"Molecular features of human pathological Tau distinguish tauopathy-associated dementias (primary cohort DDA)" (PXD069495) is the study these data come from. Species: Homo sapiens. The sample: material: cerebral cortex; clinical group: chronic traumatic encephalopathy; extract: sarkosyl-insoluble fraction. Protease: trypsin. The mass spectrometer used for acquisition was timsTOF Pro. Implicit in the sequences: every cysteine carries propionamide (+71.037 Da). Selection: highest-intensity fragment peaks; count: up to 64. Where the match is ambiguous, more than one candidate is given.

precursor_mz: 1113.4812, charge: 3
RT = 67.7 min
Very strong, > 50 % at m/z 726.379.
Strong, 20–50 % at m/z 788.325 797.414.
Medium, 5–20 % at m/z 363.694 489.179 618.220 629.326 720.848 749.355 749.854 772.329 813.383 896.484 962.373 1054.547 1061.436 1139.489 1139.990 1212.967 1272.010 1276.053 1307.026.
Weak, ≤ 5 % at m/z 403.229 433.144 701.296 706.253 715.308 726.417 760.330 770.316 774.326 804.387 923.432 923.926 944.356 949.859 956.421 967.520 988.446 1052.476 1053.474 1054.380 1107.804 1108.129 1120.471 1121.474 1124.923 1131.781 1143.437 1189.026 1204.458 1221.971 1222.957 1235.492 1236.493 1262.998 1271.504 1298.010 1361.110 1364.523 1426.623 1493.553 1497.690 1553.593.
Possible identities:
1) GQCEEGLCVCEEGYQGPDCSAVAPPEDLR [0.99]
Modified residues: only the fixed ones | Chemical formula: C136H212N38O52S4 | Matched intensity: 81% | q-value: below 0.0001 | From protein: Tenascin-R (TNR, Q92752) | Location: 305-333 | Protein's organism: Homo sapiens | Precursor neutral mass: 3337.422 Da | Order not shown by the fragments: G1-E4, G6-L7, G13-Y14, P17-C19, P25-E26, D27-R29
What each peak is: y6++ 363.694, y3 403.229, b4 489.179, b5 618.220, y5 629.326, y13++ 720.848, y6 726.379, y14++ 749.355, y14++ iso1 749.854, a7 760.330, b7-H2O 770.316, b7 788.325, y7 797.414, y15-H2O++ 804.387, y15++ 813.383, y8 896.484, y17++ 923.432, y17++ iso1 923.926, b8-H2O 944.356, b8 962.373, y9 967.520, y19++ 1052.476, y10 1054.547, b9 1061.436, precursor-NH3+++ 1107.804, precursor-NH3+++ iso1 1108.129, y20++ 1139.489, y20++ iso1 1139.990, y21++ 1189.026, b10 1235.492, b10 iso1 1236.493, y22++ 1276.053, y24++ 1361.110, b11 1364.523, b12 1493.553, y14 1497.690